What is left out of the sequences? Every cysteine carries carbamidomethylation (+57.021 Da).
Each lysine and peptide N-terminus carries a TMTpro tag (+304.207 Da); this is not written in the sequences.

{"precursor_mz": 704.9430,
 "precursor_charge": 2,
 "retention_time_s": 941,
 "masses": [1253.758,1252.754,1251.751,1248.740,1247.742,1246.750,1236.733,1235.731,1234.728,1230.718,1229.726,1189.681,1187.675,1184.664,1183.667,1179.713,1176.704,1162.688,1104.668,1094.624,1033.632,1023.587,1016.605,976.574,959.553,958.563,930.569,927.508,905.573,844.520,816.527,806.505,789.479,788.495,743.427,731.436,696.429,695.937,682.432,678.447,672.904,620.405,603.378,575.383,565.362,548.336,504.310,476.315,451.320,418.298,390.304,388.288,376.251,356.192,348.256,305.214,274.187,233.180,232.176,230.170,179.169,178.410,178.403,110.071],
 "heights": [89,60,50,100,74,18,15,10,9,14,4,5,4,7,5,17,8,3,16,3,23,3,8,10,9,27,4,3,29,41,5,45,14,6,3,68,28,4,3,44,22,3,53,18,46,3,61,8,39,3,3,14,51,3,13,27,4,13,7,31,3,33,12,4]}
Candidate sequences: {"AQVQLNK": "firm, 99%"}
Modifications: only the fixed ones | Calculated monoisotopic mass: 1407.8695 Da | Explained intensity: 49% | Bond coverage: 6 of 6 | From protein: DNA topoisomerase 2-alpha (TOP2A, P11388) | Location: 419-425 | Protein's organism: Homo sapiens
Peak annotations:
- b4, 731.436
- b2, 504.310
- b3, 603.378
- b1, 376.251
- y2, 565.362
- y4, 806.505
- y3, 678.447
- b5, 844.520
- y1, 451.320
- y5, 905.573
- parent-NH3++, 696.429
- tag ion, 305.214
- b6, 958.563
- y6, 1033.632
- a3, 575.383
- y4-NH3, 789.479
- a1, 348.256
- a2, 476.315
- y6-NH3, 1016.605
- y4-H2O, 788.495
- a5, 816.527
- parent-H2O++, 695.937
- a6, 930.569
- y2-NH3, 548.336
- int. QVQ, 356.192

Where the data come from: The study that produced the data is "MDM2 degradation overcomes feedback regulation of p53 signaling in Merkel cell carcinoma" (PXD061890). The sample was sourced from Homo sapiens. Digestion protease: trypsin. Tandem mass spectra were obtained on Orbitrap Fusion Lumos by means of HCD fragmentation.